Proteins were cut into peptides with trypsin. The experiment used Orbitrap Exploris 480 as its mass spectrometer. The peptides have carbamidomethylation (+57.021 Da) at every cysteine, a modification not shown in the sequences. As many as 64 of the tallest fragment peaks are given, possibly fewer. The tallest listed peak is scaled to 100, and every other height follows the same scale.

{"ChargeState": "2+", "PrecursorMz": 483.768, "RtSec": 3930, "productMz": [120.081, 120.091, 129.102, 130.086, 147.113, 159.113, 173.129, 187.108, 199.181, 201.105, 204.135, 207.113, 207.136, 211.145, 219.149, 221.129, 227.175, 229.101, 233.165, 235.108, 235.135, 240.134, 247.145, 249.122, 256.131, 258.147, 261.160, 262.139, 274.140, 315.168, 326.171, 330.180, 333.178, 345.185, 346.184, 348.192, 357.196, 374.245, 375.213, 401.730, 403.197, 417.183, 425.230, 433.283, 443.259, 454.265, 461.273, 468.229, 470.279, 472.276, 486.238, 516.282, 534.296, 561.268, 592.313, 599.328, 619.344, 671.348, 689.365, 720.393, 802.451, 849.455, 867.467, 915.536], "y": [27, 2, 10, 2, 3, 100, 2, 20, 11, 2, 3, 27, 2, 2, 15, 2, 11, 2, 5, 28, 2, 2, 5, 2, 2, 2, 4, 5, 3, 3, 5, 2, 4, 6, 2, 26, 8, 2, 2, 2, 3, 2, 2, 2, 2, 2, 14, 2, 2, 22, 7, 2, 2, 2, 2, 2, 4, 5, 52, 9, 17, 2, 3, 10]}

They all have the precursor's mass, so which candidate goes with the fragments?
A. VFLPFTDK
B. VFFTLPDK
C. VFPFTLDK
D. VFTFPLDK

D
Tally of matched b and y ions: 5 for A, 6 for B, 6 for C and 9 for D.

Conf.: near certain, 99%
Fragment ions: 147.113 (y1 +K) | 262.139 (y2 +D) | 472.276 (y4 +PL) | 619.344 (y5 +F) | 720.393 (y6 +T) | 867.467 (y7 +F) | 247.145 (b2 +VF) | 348.192 (b3 +T) | 592.313 (b5 +FP) | 129.102 (y1-H2O) | 130.086 (y1-NH3) | 454.265 (y4-H2O) | 849.455 (y7-H2O) | 425.230 (y7-H2O++) | 330.180 (b3-H2O) | 219.149 (a2) | 326.171 (int. PLD) | 120.081 (immonium F)
Probably mixed in: SVSFIIIPMKEGK (3+), giving 187.108 (b2) | 204.135 (y2) | 274.140 (b3) | 333.178 (y3) | 461.273 (y4) | 534.296 (b5) | 689.365 (y6) | 802.451 (y7) | 915.536 (y8)